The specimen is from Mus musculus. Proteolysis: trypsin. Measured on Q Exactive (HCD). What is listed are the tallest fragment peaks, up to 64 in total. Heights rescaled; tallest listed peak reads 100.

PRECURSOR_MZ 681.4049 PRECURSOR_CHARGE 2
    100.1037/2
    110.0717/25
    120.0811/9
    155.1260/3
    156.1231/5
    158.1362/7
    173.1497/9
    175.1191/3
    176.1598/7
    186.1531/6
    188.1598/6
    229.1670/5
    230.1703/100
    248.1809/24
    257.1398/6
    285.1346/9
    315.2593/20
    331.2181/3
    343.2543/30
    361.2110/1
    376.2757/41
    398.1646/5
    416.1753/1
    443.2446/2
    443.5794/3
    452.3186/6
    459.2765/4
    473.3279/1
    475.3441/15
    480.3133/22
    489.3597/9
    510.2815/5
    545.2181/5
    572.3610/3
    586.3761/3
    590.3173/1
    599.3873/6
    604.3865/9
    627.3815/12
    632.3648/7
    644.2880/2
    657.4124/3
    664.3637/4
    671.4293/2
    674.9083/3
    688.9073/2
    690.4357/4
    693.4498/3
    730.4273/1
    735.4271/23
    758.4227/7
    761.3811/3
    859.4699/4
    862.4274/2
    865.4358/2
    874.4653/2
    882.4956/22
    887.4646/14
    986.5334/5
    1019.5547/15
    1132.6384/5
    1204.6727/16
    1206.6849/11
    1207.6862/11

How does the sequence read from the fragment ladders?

Converting the precursor at m/z 681.4049 (2+) to neutral mass gives 1360.795 Da.

y ladder, read from the C-terminal end, beginning with water plus a proton (19.018):
y1 376.2757: +357.2579 = K(+229.16)
y2 475.3441: +99.0684 = V
y3 604.3865: +129.0424 = E
y4 735.4271: +131.0406 = M
y5 882.4956: +147.0685 = F
y6 1019.5547: +137.0591 = H
The last y ion falls 342.25 short of MH+, which corresponds to L/I with the terminal +229.16

b ladder from the N-terminus, baseline proton = 1.007:
b1 343.2543: +342.2470 = L/I with the terminal +229.16
b2 480.3133: +137.0590 = H
b3 627.3815: +147.0682 = F
b4 758.4227: +131.0412 = M
b5 887.4646: +129.0419 = E
b6 986.5334: +99.0688 = V
From the last b ion to the whole peptide (MH+, less water): 357.26 = K(+229.16)

[+229.1629]-LHFMEVK[+229.1629] is the matched peptide, and its calculated mass is 1360.794 Da. Note that the steps do not separate L from I.

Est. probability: 0.99
Ion assignments:
tag ion 230.1703
y1 376.2757
b1 343.2543
imm. H 110.0717
y4 735.4271
y5 882.4956
b2 480.3133
a1 315.2593
y2 475.3441
y6 1019.5547
b5 887.4646
b3 627.3815
int. HF 285.1346
imm. F 120.0811
y3 604.3865
b4 758.4227
a2 452.3186
a3 599.3873
int. HF-CO 257.1398
int. HFME 545.2181
y6 2+ 510.2815
b6 986.5334
a5 859.4699
y3-H2O 586.3761
int. HFM 416.1753
a4 730.4273